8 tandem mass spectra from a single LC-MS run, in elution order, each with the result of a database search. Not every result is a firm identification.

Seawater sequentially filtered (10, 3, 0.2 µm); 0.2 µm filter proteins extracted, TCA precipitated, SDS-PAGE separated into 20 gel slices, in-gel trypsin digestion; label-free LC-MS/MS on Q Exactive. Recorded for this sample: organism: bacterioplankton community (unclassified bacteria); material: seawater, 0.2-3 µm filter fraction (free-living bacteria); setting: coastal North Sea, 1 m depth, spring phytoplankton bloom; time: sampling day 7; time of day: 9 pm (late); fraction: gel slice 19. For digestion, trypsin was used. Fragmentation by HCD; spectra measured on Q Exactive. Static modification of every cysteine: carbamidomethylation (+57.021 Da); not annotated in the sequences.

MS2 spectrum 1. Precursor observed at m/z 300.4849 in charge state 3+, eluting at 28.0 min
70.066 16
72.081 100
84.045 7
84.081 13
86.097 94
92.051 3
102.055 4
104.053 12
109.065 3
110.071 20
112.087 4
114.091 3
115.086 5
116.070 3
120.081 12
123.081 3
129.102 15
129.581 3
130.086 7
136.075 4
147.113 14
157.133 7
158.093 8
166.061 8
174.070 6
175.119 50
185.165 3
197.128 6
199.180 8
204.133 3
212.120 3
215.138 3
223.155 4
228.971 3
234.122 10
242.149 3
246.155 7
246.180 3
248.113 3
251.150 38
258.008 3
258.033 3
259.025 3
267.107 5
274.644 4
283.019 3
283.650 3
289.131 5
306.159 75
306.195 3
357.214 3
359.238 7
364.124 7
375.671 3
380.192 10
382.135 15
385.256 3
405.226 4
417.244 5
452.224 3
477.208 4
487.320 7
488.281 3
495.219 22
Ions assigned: none made
Rank 1: not identified
Measured neutral mass: 898.433 Da

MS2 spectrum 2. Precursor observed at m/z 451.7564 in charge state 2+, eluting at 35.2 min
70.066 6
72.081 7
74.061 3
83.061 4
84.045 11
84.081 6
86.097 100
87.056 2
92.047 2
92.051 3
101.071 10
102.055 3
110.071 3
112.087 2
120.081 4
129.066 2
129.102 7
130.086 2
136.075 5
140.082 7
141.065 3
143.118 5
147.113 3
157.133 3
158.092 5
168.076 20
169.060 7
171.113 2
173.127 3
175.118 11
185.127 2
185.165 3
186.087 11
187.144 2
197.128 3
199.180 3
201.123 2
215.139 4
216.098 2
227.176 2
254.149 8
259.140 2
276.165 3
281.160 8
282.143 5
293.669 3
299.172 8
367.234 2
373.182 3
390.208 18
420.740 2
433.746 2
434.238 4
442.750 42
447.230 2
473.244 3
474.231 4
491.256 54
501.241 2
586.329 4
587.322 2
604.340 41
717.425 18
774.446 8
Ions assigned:
175.118	y1
276.165	y2
390.208	y3
491.256	y4
604.340	y5
717.425	y6
774.446	y7
186.087	b2
299.172	b3
259.140	y2-NH3
373.182	y3-NH3
473.244	y4-H2O
474.231	y4-NH3
586.329	y5-H2O
293.669	y5-H2O^2+
168.076	b2-H2O
169.060	b2-NH3
281.160	b3-H2O
282.143	b3-NH3
101.071	a1
158.092	a2
442.750	prec-H2O^2+
143.118	int GI-CO
171.113	int GI
187.144	int LT-CO
197.128	int LT-H2O
199.180	int IL-CO
215.139	int LT
216.098	int TN
227.176	int IL
74.061	Imm-T
84.045	Imm-Q-NH3
86.097	Imm-L/I
87.056	Imm-N
112.087	Imm-R-NH3
Rank 1: QGILTNTR (prob. 99%)
Formula: C37H67N13O13
Monoisotopic mass: 901.4981 Da
Bonds covered: 7 of 7
Measured neutral mass: 901.498 Da

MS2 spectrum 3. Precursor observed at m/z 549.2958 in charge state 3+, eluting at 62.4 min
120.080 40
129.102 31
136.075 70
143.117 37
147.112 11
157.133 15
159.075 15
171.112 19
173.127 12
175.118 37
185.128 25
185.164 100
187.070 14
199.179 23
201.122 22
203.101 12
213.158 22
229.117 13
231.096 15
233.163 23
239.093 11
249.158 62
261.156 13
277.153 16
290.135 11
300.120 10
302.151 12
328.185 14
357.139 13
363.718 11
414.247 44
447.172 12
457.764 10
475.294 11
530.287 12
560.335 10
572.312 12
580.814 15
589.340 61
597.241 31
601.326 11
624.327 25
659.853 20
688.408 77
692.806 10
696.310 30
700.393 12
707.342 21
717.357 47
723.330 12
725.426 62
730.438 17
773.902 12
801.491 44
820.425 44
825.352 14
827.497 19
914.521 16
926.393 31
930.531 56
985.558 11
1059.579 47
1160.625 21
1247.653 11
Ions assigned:
175.118	y1
475.294	y4
589.340	y5
688.408	y6
801.491	y7
930.531	y8
1059.579	y9
530.287	y9^2+
1160.625	y10
580.814	y10^2+
1247.653	y11
624.327	y11^2+
659.853	y12^2+
717.357	y13^2+
773.902	y14^2+
213.158	b2
328.185	b3
572.312	y5-NH3
185.164	a2
447.172	int STQ[+0.9840]E
Rank 1: VLDASTQ[+0.9840]EIVNTAKR (prob. 99%)
Formula: C69H120N20O26
Monoisotopic mass: 1644.8683 Da
Bonds covered: 12 of 14
Measured neutral mass: 1644.866 Da

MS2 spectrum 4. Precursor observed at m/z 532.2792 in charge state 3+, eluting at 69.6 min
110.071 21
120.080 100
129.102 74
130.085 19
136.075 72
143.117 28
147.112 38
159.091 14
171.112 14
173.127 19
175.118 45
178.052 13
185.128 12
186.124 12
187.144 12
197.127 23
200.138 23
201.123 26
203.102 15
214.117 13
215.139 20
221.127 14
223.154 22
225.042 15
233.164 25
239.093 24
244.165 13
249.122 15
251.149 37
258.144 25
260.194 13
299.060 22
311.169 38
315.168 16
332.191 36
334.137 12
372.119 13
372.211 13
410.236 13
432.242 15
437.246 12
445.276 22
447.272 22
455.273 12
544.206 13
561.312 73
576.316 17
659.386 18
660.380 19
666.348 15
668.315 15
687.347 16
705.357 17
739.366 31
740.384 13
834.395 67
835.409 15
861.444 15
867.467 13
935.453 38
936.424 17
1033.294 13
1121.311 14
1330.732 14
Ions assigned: none made
Rank 1: unknown
Measured neutral mass: 1593.816 Da

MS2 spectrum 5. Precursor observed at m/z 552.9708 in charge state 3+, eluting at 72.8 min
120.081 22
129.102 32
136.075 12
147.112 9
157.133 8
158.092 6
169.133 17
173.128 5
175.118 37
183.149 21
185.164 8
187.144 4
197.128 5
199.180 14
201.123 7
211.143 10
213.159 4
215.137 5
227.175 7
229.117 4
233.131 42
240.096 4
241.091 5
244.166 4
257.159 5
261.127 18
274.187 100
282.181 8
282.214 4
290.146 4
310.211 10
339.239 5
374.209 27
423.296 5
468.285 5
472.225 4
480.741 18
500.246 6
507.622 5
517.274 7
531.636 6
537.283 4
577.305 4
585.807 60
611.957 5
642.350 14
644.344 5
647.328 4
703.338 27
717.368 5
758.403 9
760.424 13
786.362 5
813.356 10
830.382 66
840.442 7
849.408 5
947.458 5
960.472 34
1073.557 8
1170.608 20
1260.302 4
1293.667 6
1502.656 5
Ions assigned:
175.118	y1
290.146	y2
517.274	y4
703.338	y6
960.472	y8
480.741	y8^2+
1073.557	y9
537.283	y9^2+
1170.608	y10
585.807	y10^2+
642.350	y11^2+
261.127	b2
374.209	b3
158.092	y1-NH3
500.246	y4-NH3
472.225	y8-NH3^2+
197.128	b2-CH4SO
310.211	b3-CH4SO
423.296	b4-CH4SO
233.131	a2
531.636	prec-CH4SO^3+
339.239	int PIK
Rank 1: M[+15.9949]LIIPIKD[+14.0157]GENIDR (prob. 65%); or M[+15.9949]LIIPIK[+14.0157]DGENIDR (prob. 25%)
Positional isomers that this scan does not fully resolve.
Measured neutral mass: 1655.891 Da

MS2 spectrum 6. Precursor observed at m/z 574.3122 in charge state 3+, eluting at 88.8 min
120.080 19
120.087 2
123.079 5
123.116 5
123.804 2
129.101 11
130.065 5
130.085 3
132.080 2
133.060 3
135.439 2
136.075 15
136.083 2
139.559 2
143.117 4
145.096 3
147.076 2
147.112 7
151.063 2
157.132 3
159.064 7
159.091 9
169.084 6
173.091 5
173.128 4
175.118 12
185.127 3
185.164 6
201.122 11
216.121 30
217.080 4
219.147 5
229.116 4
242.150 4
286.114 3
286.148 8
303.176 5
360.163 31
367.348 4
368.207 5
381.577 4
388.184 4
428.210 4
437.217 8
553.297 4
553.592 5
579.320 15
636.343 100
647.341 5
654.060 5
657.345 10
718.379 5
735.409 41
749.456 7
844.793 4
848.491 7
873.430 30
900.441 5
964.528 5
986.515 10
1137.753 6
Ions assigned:
147.112	y1
735.409	y6
368.207	y6^2+
848.491	y7
647.341	y12^2+
201.122	b2
873.430	b9
437.217	b9^2+
986.515	b10
129.101	y1-H2O
130.085	y1-NH3
718.379	y6-NH3
428.210	b9-H2O^2+
173.128	a2
120.080	Imm-F
Rank 1: SLRASATGELIFDNVK (prob. 55%)
Measured neutral mass: 1719.915 Da

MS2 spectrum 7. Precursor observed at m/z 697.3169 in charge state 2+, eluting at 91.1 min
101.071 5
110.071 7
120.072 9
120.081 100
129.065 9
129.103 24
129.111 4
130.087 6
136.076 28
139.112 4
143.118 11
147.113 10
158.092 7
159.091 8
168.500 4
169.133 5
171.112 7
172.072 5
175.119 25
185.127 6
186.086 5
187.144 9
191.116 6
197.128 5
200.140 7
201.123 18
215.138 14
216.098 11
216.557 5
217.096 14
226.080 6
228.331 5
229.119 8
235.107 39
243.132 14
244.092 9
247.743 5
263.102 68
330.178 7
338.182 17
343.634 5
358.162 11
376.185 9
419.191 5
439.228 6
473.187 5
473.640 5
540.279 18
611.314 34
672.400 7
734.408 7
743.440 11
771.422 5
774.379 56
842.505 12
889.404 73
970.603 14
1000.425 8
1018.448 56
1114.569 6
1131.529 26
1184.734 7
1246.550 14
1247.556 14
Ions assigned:
175.119	y1
338.182	y2
439.228	y3
540.279	y4
611.314	y5
774.379	y6
889.404	y7
1018.448	y8
1131.529	y9
1246.550	y10
263.102	b2
376.185	b3
158.092	y1-NH3
1000.425	y8-H2O
235.107	a2
201.123	int DL-CO
215.138	int LE-CO
229.119	int DL
243.132	int LE
358.162	int DLE
473.187	int DLED
120.081	Imm-F
136.076	Imm-Y
1247.556	y10 13C
Rank 1: FDLEDYATTYR (prob. 99%)
Formula: C63H88N14O22
Monoisotopic mass: 1392.6198 Da
Bonds covered: 10 of 10
Measured neutral mass: 1392.619 Da
Peptide ends: one end was not made by the enzyme

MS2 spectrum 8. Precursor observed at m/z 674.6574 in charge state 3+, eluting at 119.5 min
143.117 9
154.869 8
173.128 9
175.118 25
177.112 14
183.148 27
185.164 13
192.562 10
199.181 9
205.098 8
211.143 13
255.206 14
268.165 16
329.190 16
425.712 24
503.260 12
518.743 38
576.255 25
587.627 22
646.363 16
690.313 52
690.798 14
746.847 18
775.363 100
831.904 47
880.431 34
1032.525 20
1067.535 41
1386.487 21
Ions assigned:
175.118	y1
425.712	y6^2+
518.743	y8^2+
576.255	y9^2+
690.313	y11^2+
746.847	y12^2+
775.363	y13^2+
831.904	y14^2+
880.431	y15^2+
183.148	int PL-CO
211.143	int PL
268.165	int PLG
Rank 1: FDPLGLLDDADQERFDR (prob. 99%)
Formula: C88H132N24O31
Monoisotopic mass: 2020.9490 Da
Bonds covered: 9 of 16
Measured neutral mass: 2020.950 Da
Peptide ends: one end was not made by the enzyme